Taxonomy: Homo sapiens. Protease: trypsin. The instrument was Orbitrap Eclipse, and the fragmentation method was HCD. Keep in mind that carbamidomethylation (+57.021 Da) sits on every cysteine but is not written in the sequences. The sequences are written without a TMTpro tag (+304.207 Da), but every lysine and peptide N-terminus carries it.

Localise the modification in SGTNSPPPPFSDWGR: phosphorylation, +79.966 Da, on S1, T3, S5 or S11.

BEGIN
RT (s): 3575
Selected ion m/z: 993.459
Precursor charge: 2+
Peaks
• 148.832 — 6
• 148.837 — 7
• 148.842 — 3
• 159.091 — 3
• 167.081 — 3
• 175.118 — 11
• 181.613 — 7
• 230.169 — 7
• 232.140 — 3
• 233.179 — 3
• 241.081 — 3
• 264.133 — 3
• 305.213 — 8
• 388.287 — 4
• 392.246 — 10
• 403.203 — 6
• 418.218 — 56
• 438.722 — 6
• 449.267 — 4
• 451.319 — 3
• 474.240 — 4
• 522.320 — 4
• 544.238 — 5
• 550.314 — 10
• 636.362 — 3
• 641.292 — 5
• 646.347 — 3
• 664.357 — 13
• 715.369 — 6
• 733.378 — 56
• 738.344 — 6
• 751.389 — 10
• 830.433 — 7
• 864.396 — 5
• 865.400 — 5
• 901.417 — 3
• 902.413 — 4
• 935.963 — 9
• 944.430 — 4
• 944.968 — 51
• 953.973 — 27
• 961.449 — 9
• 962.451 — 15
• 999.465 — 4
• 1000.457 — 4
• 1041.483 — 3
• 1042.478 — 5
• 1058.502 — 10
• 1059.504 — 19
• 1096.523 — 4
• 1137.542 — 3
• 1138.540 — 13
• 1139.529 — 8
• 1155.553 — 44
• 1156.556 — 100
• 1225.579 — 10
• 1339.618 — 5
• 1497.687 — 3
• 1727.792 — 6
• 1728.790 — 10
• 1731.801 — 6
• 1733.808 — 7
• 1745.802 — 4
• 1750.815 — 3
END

The modification resides on S5; written in full, SGTNS[Phospho]PPPPFSDWGR. Evidence: b3 at 550.314 and b4 at 664.357. Fits S5. Does not fit T3. When tested against b1 at 392.246, b3 at 550.314 and b4 at 664.357, the placement at S5 holds and the placement at S1 does not. Judged by y8 at 961.449, y9 at 1058.502 and y10 at 1155.553, the fit is to S5 and not to S11.

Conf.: high
Fragment assignments: imm W (159.091); y1 (175.118); y2 (232.140); whole tag (305.213); b1 (392.246); y3 (418.218); b2 (449.267); a3 (522.320); PPFSD internal (544.238); b3 (550.314); a4 (636.362); PPPFSD internal (641.292); b4-H2O (646.347); b4 (664.357); b5-H3PO4 (733.378); b6-H3PO4 (830.433); y7 (864.396); y7 iso1 (865.400); y8-NH3 (944.430); y8 (961.449); y9-NH3 (1041.483); y9 (1058.502); y10-H2O (1137.542); y10 (1155.553)